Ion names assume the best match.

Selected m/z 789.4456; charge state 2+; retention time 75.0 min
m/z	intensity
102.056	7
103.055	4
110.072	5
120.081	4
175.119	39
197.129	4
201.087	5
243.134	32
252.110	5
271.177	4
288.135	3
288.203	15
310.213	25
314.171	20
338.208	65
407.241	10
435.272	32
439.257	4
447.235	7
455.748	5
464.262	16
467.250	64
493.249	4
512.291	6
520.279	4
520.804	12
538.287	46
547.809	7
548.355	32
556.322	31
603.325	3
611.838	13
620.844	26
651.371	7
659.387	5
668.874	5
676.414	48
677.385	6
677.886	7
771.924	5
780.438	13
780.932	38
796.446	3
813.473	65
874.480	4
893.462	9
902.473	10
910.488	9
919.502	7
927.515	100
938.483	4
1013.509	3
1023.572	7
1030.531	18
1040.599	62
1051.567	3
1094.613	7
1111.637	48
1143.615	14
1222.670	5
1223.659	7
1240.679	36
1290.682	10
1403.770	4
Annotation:
m/z 175.119: y1
m/z 288.203: y2
m/z 435.272: y3
m/z 548.355: y4
m/z 676.414: y5
m/z 813.473: y6
m/z 407.241: y6^2
m/z 927.515: y7
m/z 464.262: y7^2
m/z 1040.599: y8
m/z 520.804: y8^2
m/z 1111.637: y9
m/z 556.322: y9^2
m/z 1240.679: y10
m/z 620.844: y10^2
m/z 677.385: y11^2
m/z 338.208: b3
m/z 467.250: b4
m/z 538.287: b5
m/z 651.371: b6
m/z 902.473: b8
m/z 1030.531: b9
m/z 1143.615: b10
m/z 1290.682: b11
m/z 1403.770: b12
m/z 271.177: y2-NH3
m/z 659.387: y5-NH3
m/z 796.446: y6-NH3
m/z 910.488: y7-NH3
m/z 455.748: y7-NH3^2
m/z 1023.572: y8-NH3
m/z 512.291: y8-NH3^2
m/z 1094.613: y9-NH3
m/z 547.809: y9-NH3^2
m/z 1222.670: y10-H2O
m/z 1223.659: y10-NH3
m/z 611.838: y10-H2O^2
m/z 668.874: y11-NH3^2
m/z 520.279: b5-H2O
m/z 1013.509: b9-NH3
m/z 197.129: a2
m/z 310.213: a3
m/z 439.257: a4
m/z 874.480: a8
m/z 780.438: parent-H2O^2
m/z 780.932: parent-NH3^2
m/z 201.087: internal EA
m/z 243.134: internal IE
m/z 252.110: internal NH
m/z 314.171: internal IEA
m/z 493.249: internal LNHQ
m/z 102.056: immonium E
m/z 110.072: immonium H
m/z 120.081: immonium F
m/z 677.886: y11^2 iso1
Proposed peptide: [-17.0265]-QLIEALNHQLFIR
Estimated confidence: secure, 99%
Intensity explained: 96%
Cleavages seen: 11 of 12
Source protein: Spectrin beta chain (LOC116290061, A0A6P8HCV3)
Residues whose order the peaks leave open: Q1-L2

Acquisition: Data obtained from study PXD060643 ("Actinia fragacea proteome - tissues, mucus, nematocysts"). The sample under study is from Actinia fragacea. Recorded for this sample: extract: SDT buffer protein extract, trypsin digest. The digestion used trypsin. Instrument: Q Exactive HF (fragmentation by HCD).